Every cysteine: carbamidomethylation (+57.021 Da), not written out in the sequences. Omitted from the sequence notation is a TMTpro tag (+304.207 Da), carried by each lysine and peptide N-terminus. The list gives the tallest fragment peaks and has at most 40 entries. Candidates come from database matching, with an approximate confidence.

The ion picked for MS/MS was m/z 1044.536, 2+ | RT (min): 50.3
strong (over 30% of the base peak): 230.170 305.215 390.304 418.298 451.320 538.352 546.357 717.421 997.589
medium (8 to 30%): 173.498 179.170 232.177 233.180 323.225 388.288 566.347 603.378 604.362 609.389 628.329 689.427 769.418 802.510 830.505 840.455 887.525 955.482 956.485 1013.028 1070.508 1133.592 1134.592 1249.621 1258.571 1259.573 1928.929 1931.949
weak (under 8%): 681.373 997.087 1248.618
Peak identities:
305.22 → intact tag
390.30 → a1
418.30 → b1
451.32 → y1
538.35 → y2
546.36 → b2
603.38 → b3
609.39 → y3
689.43 → a4
717.42 → b4
769.42 → y4
802.51 → a5
830.51 → b5
840.46 → y5
887.53 → b6
955.48 → y6
956.49 → y6+i
1070.51 → y7
1133.59 → b8
1134.59 → b8+i
1248.62 → b9
1258.57 → y9
1259.57 → y9+i
Hits: {"LQGNIGMDDACASK": "99%"}
Mods: only the fixed ones; Chemical formula: C74[13C]14H148N20[15N]4O29S2; Calculated mass: 2087.0637 Da; Matched intensity: 71%; Bonds covered: 13 of 13; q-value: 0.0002; Order not fixed by the main ion series: none

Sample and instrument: The sample was taken from Rattus norvegicus. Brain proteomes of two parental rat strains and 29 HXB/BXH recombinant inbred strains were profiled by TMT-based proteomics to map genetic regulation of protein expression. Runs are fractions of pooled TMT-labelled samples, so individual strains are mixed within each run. Sample conditions: material: whole brain. Digestion of the proteins employed trypsin. Recorded with HCD fragmentation (instrument: Orbitrap Fusion).